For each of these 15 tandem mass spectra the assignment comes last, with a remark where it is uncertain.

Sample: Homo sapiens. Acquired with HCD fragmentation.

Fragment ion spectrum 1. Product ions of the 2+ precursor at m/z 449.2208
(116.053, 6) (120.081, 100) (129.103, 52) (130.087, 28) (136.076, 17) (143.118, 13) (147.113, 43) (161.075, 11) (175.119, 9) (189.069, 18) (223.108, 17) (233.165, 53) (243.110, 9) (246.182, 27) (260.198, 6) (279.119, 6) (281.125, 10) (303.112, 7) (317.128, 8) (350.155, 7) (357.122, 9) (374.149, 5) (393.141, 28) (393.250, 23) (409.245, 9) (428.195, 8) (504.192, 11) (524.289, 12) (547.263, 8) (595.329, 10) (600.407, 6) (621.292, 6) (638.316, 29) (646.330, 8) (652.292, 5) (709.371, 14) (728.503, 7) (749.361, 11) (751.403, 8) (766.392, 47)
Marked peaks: 147.113 y1, 246.182 y2, 393.250 y3, 524.289 y4, 595.329 y5, 709.371 y6, 766.392 y7, 189.069 b2, 303.112 b3, 374.149 b4, 129.103 y1-H2O, 130.087 y1-NH3, 749.361 y7-NH3, 357.122 b4-NH3, 161.075 a2, 243.110 internal GNA, 279.119 internal MF, 317.128 internal NAM, 350.155 internal AMF, 120.081 imm(F)
Peptide call: MGNAMFVK
Conf.: 99%
Other candidates: none close

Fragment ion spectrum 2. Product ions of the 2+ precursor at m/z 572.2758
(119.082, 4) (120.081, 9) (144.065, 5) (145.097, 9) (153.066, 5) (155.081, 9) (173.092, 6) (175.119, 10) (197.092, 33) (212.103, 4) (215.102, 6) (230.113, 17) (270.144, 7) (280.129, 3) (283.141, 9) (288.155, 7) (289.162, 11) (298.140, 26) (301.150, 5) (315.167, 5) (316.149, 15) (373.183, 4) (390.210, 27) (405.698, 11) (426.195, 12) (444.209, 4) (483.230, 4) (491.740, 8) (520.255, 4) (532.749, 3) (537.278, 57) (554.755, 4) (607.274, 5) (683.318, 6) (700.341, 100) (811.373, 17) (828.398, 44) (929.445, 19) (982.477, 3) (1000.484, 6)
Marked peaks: 175.119 y1, 289.162 y2, 390.210 y3, 537.278 y4, 700.341 y5, 828.398 y6, 929.445 y7, 1000.484 y8, 144.065 b1, 215.102 b2, 316.149 b3, 444.209 b4, 607.274 b5, 373.183 y3-NH3, 520.255 y4-NH3, 683.318 y5-NH3, 811.373 y6-NH3, 405.698 y6-H2O++, 982.477 y8-H2O, 491.740 y8-H2O++, 197.092 b2-H2O, 298.140 b3-H2O, 426.195 b4-H2O, 288.155 a3, 145.097 internal AT-CO, 155.081 internal AT-H2O, 173.092 internal AT, 212.103 internal TQ-H2O, 230.113 internal TQ, 283.141 internal ATQ-H2O, 301.150 internal ATQ, 120.081 imm(F)
Peptide call: [+42.0106]-TATQYFTNR
Conf.: 99%
Other candidates: none close

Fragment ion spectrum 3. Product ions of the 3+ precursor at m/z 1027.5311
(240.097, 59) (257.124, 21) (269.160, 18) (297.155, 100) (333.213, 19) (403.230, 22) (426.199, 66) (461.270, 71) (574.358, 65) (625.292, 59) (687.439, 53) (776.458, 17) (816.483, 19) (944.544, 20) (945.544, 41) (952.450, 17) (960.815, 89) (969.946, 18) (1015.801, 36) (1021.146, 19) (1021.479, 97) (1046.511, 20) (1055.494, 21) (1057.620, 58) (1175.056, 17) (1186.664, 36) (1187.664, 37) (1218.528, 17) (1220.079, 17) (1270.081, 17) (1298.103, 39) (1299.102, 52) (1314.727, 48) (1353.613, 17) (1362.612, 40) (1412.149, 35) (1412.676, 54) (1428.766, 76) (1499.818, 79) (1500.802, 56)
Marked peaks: 333.213 y3, 461.270 y4, 574.358 y5, 687.439 y6, 816.483 y7, 944.544 y8, 1057.620 y9, 1186.664 y10, 1314.727 y11, 1428.766 y12, 1499.818 y13, 257.124 internal ANA, 1187.664 y10 13C
Peptide call: [+42.0106]-AALDKANASRGQVEQANQELQELIQSVK
Conf.: 80%
Other candidates: AALDK[+42.0106]ANASRGQVEQANQELQELIQSVK (prob. 10%)
The doubt is over which residue is modified.

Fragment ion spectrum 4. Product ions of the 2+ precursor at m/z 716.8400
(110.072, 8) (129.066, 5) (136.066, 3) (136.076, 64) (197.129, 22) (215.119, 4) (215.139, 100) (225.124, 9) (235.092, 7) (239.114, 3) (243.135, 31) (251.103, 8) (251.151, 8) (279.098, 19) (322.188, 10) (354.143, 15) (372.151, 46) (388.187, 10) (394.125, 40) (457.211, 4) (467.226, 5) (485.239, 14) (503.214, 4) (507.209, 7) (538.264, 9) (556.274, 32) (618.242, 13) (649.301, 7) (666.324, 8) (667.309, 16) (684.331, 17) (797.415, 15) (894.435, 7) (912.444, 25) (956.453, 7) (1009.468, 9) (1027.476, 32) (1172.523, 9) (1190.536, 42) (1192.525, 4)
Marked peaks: 235.092 y2, 372.151 y3, 485.239 y4, 556.274 y5, 684.331 y6, 797.415 y7, 912.444 y8, 1027.476 y9, 1190.536 y10, 243.135 b2, 354.143 y3-H2O, 467.226 y4-H2O, 538.264 y5-H2O, 666.324 y6-H2O, 667.309 y6-NH3, 894.435 y8-H2O, 1009.468 y9-H2O, 1172.523 y10-H2O, 225.124 b2-H2O, 388.187 b3-H2O, 503.214 b4-H2O, 618.242 b5-H2O, 215.139 a2, 239.114 internal HT, 251.103 internal YD-CO, 251.151 internal LH, 279.098 internal YD, 322.188 internal ALH, 394.125 internal YDD, 507.209 internal IYDD, 110.072 imm(H), 136.076 imm(Y)
Peptide call: EIYDDLQALHTD
Conf.: 99%
Other candidates: none close

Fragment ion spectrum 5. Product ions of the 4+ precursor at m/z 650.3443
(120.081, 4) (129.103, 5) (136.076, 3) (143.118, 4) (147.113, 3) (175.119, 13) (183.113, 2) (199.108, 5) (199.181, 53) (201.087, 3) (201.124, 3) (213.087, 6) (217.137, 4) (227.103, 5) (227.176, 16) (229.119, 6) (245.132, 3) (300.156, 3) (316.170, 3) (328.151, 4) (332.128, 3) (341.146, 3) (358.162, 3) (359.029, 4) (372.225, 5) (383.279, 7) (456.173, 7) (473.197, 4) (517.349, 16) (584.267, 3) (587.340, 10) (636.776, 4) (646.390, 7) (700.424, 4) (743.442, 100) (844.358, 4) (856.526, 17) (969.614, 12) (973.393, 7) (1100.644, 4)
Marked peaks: 175.119 y1, 517.349 y4, 646.390 y5, 743.442 y6, 372.225 y6++, 856.526 y7, 969.614 y8, 1100.644 y9, 227.176 b2, 199.181 a2, 199.108 internal PE-CO, 201.087 internal EA, 201.124 internal EV-CO, 213.087 internal PD, 217.137 internal ML-CO, 227.103 internal PE, 229.119 internal EV, 245.132 internal ML, 300.156 internal VEA, 316.170 internal AML, 328.151 internal PET, 332.128 internal EAM, 341.146 internal PDQ, 358.162 internal EEV, 456.173 internal PDQD, 584.267 internal PDQDK
Peptide call: ILPDQDKMEEVEAMLLPETLKR
Conf.: 90%
Other candidates: none close

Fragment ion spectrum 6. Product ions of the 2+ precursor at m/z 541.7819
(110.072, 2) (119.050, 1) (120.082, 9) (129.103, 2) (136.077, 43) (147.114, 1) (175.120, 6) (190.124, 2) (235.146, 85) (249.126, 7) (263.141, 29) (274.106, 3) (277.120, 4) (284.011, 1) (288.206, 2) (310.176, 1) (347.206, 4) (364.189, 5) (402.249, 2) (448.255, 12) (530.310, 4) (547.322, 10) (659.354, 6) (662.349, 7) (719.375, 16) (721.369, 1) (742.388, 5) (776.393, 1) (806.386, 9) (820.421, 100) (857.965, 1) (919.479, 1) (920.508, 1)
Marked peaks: 175.120 y1, 347.206 y3, 448.255 y4, 547.322 y5, 662.349 y6, 719.375 y7, 820.421 y8, 263.141 b2, 364.189 b3, 235.146 a2, 274.106 internal TGN[+0.9840], 136.077 imm(Y)
Peptide call: YVTGN[+0.9840]VTATR
Conf.: 99%
Other candidates: none close

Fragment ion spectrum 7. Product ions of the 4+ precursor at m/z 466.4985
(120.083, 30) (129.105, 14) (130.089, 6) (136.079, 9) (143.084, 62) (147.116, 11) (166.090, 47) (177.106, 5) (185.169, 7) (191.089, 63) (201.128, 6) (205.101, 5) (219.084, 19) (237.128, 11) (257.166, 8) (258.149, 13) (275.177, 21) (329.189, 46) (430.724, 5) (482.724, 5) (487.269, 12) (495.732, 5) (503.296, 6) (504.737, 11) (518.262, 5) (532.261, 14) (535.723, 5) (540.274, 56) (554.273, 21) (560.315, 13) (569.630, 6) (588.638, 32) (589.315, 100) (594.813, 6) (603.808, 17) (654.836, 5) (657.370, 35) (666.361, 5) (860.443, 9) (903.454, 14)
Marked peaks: 275.177 y2, 430.724 y7++, 589.315 y10++, 654.836 y11++, 258.149 y2-NH3, 120.083 imm(F), 136.079 imm(Y)
Peptide call: [+42.0106]-VLGRSMGFIGHYLDQK
Conf.: 90%
Other candidates: none close

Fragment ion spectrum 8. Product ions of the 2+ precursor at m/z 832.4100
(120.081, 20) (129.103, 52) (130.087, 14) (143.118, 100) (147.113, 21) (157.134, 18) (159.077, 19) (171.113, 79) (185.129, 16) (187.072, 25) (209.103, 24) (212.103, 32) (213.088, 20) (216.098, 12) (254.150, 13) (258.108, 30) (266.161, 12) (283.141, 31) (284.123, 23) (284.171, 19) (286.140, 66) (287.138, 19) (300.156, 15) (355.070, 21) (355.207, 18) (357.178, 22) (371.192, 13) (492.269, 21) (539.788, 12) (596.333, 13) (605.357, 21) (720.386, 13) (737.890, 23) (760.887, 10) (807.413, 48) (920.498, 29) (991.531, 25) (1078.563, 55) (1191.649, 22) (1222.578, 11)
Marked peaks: 147.113 y1, 284.171 y2, 355.207 y3, 492.269 y4, 605.357 y5, 720.386 y6, 807.413 y7, 920.498 y8, 991.531 y9, 1078.563 y10, 539.788 y10++, 1191.649 y11, 596.333 y11++, 129.103 y1-H2O, 130.087 y1-NH3, 266.161 y2-H2O, 283.141 internal PNA
Peptide call: [+43.0058]-M[+15.9949]PNALSALSDLHAHK
Conf.: 90%
Other candidates: none close

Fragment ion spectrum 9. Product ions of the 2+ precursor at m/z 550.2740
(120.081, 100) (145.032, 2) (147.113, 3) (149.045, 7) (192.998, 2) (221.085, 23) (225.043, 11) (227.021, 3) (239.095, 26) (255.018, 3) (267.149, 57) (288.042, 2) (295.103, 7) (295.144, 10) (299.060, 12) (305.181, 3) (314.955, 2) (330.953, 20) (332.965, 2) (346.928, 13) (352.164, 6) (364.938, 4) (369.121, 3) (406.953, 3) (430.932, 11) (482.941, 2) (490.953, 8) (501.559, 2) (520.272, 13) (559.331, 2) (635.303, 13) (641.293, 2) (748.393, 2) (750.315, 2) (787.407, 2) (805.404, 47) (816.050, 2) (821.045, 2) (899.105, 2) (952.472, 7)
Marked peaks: 147.113 y1, 305.181 y3, 520.272 y5, 635.303 y6, 805.404 y8, 952.472 y9, 295.144 b2, 352.164 b3, 267.149 a2, 120.081 imm(F)
Peptide call: FFGLDTNSAK
Conf.: 99%
Other candidates: none close

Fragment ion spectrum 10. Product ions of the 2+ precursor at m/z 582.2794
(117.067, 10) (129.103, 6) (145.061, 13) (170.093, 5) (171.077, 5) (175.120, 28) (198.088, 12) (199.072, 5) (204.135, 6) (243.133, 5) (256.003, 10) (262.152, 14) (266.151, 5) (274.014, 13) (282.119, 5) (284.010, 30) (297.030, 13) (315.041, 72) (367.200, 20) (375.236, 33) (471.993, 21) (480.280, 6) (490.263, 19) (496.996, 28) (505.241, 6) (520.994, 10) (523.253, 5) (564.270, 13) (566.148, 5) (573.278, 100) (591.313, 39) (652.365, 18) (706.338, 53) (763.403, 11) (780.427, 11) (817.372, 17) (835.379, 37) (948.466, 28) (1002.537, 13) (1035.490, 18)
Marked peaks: 175.120 y1, 262.152 y2, 375.236 y3, 490.263 y4, 591.313 y5, 706.338 y6, 835.379 y7, 948.466 y8, 1035.490 y9, 817.372 y7-H2O, 198.088 b2-H2O, 199.072 b2-NH3, 573.278 precursor-H2O++, 243.133 internal LE
Peptide call: QSLEDTDLSR
Conf.: 99%
Other candidates: none close

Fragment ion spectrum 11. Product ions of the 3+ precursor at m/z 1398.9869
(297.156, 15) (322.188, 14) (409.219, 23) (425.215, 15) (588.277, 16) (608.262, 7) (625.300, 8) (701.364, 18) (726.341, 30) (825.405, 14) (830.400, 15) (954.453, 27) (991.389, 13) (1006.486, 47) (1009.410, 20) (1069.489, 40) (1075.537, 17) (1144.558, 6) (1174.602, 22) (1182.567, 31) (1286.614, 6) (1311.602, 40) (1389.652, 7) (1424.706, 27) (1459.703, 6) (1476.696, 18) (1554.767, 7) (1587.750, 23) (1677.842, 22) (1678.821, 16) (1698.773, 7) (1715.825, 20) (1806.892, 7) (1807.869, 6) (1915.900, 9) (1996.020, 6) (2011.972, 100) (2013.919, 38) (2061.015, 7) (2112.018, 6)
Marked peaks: 322.188 y2, 409.219 y3, 625.300 y5, 726.341 y6, 825.405 y7, 954.453 y8, 1069.489 y9, 1182.567 y10, 1311.602 y11, 1424.706 y12, 1587.750 y13, 1715.825 y14, 2011.972 y17, 1006.486 y17++, 1915.900 y34++, 608.262 b5, 1009.410 b9, 1476.696 b14, 1698.773 y14-NH3, 991.389 b9-H2O, 1807.869 b17-H2O, 297.156 internal PAQ, 425.215 internal PAQQ, 588.277 internal PAQQY, 701.364 internal PAQQYL
Peptide call: SIYDEGQSEPLTGVFTTEEVPAQQYLEIDEVTTDSFR with an M+1 precursor
Conf.: 90%
Other candidates: none close

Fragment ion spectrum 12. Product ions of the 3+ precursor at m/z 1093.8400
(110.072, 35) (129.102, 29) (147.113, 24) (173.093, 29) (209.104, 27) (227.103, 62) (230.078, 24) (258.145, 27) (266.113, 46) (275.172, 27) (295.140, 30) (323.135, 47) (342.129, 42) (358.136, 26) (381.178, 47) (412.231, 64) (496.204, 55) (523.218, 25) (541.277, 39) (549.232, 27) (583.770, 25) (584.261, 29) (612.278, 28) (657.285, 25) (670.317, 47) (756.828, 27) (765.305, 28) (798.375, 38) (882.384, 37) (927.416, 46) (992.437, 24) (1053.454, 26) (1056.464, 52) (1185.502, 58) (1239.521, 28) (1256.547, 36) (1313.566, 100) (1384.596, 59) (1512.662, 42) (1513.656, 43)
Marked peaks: 147.113 y1, 275.172 y2, 412.231 y3, 541.277 y4, 670.317 y5, 798.375 y6, 927.416 y7, 1056.464 y8, 1185.502 y9, 1256.547 y10, 1313.566 y11, 657.285 y11++, 1384.596 y12, 1512.662 y14, 756.828 y14++, 129.102 y1-H2O, 258.145 y2-NH3, 1239.521 y10-NH3, 227.103 internal PE, 230.078 internal DN, 342.129 internal PED, 358.136 internal QDN, 381.178 internal PGPE, 496.204 internal PGPED, 110.072 imm(H), 1513.656 y14 13C
Peptide call: SLSKEGPGPEDTVQDNLGAAGAEEEQEEHQK
Conf.: 90%
Other candidates: none close

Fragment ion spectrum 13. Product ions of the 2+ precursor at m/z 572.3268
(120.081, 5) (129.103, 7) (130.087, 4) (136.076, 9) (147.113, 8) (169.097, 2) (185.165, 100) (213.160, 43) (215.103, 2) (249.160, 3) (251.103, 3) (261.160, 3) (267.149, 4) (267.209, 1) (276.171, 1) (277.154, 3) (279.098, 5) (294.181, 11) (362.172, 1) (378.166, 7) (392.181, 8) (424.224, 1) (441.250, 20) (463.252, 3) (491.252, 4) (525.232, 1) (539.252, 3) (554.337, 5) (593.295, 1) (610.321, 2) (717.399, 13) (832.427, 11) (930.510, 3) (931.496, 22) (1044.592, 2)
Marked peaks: 147.113 y1, 294.181 y2, 441.250 y3, 554.337 y4, 717.399 y5, 832.427 y6, 931.496 y7, 213.160 b2, 129.103 y1-H2O, 130.087 y1-NH3, 276.171 y2-H2O, 277.154 y2-NH3, 424.224 y3-NH3, 185.165 a2, 215.103 internal VN[+0.9840], 251.103 internal N[+0.9840]Y-CO, 261.160 internal IF, 279.098 internal N[+0.9840]Y, 378.166 internal VN[+0.9840]Y, 392.181 internal N[+0.9840]YI, 491.252 internal LVN[+0.9840]Y, 539.252 internal N[+0.9840]YIF, 120.081 imm(F), 136.076 imm(Y)
Peptide call: VLVN[+0.9840]YIFFK
Conf.: 99%
Other candidates: none close

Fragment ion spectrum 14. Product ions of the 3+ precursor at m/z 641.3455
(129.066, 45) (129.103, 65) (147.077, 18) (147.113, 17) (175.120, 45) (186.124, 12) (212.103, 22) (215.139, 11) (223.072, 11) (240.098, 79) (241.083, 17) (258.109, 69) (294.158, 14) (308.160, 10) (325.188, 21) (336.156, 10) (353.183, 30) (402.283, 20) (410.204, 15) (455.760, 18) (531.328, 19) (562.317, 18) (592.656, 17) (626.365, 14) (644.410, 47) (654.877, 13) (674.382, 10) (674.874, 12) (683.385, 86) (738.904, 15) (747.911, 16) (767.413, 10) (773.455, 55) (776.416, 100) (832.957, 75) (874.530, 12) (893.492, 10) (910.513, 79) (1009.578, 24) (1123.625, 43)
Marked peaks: 175.120 y1, 402.283 y3, 531.328 y4, 644.410 y5, 773.455 y6, 910.513 y7, 455.760 y7++, 1009.578 y8, 1123.625 y9, 562.317 y9++, 626.365 y10++, 654.877 y11++, 683.385 y12++, 747.911 y13++, 776.416 y14++, 832.957 y15++, 258.109 b2, 893.492 y7-NH3, 674.382 y12-H2O++, 674.874 y12-NH3++, 738.904 y13-H2O++, 767.413 y14-H2O++, 240.098 b2-H2O, 241.083 b2-NH3, 353.183 b3-H2O, 410.204 b4-H2O, 186.124 internal GK
Peptide call: EQLGEGGKNVHELEKVR
Conf.: 99%
Other candidates: none close

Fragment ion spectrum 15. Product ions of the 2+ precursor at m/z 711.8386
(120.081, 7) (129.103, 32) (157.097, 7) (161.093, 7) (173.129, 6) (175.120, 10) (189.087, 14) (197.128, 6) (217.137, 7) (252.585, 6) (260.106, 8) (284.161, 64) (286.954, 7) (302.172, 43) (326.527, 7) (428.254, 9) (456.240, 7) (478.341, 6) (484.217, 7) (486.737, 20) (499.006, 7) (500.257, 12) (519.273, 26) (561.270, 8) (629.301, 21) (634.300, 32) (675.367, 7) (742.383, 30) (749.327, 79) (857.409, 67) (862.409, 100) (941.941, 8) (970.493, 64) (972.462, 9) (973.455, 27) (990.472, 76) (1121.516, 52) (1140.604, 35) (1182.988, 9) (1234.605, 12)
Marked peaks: 175.120 y1, 519.273 y4, 634.300 y5, 749.327 y6, 862.409 y7, 990.472 y8, 1121.516 y9, 1234.605 y10, 189.087 b2, 302.172 b3, 561.270 b5, 972.462 y8-H2O, 486.737 y8-H2O++, 284.161 b3-H2O, 161.093 a2, 260.106 internal MQ
Peptide call: TSLMQIDDNVMR
Conf.: 99%
Other candidates: none close